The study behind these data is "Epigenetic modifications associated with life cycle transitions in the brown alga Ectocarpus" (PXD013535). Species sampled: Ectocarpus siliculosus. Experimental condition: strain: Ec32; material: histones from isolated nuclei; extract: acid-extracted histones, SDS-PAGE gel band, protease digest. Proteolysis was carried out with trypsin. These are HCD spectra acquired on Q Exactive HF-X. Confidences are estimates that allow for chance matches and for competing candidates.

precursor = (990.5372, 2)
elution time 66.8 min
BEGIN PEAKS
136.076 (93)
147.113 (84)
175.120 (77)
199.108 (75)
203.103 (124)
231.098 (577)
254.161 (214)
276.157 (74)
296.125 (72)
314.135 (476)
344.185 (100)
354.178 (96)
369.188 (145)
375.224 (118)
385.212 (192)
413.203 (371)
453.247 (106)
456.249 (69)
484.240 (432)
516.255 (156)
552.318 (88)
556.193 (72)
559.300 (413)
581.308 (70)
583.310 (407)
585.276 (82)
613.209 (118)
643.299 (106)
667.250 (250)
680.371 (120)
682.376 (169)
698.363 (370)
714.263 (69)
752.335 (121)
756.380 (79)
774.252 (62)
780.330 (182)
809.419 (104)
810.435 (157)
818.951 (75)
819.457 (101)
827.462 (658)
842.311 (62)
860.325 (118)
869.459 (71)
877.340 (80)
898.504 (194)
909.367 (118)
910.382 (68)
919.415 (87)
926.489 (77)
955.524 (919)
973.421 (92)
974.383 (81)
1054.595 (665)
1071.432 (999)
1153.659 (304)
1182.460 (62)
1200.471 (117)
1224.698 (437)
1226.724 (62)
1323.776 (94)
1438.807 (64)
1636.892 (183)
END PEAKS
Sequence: TEIPTDVAVVGAPQQVVEK, probability 0.99
Mods: none; Elemental formula: C87H146N22O30; Theoretical neutral mass: 1979.0575 Da; Precursor mass error: +1.2 ppm; Observed mass: 1979.060 Da; Order not shown by the fragments: T1-E2, P4-T5, P13-V16
Fragment matches: y1+ at 147.11, int. PT at 199.11, a2+ at 203.10, b2+ at 231.10, y2+ at 276.16, int. PTD-H2O at 296.13, int. PTD at 314.14, b3+ at 344.19, int. PQQ at 354.18, y3+ at 375.22, int. DVAV at 385.21, int. PTDV at 413.20, int. PQQV at 453.25, int. QVVE at 456.25, int. PTDVA at 484.24, int. PQQVV at 552.32, int. PTDVAV at 583.31, b7+ at 756.38, y7-NH3+ at 810.44, y16++ at 818.95, y16++ isotope at 819.46, y7+ at 827.46, y8+ at 898.50, b9+ at 926.49, y9+ at 955.52, y10+ at 1054.60, y11+ at 1153.66, y12+ at 1224.70, y13+ at 1323.78, y14+ at 1438.81, y16+ at 1636.89